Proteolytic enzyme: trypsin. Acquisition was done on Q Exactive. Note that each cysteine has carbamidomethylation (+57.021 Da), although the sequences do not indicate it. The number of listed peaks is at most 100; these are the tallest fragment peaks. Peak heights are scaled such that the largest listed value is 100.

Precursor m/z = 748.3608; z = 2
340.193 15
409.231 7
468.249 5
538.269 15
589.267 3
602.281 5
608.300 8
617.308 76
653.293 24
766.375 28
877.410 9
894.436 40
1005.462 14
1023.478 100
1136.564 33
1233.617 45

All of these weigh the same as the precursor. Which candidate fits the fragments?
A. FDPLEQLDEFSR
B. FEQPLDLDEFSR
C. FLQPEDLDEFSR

Final answer: A, FDPLEQLDEFSR.

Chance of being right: 99%
Peak assignments: 1023.478 (y8) | 617.308 (y10²⁺) | 1233.617 (y10) | 894.436 (y7) | 1136.564 (y9) | 766.375 (y6) | 653.293 (y5) | 538.269 (y4) | 1005.462 (y8-H2O) | 877.410 (y7-NH3) | 608.300 (y10-H2O²⁺) | 602.281 (b5) | 468.249 (int. PLEQ)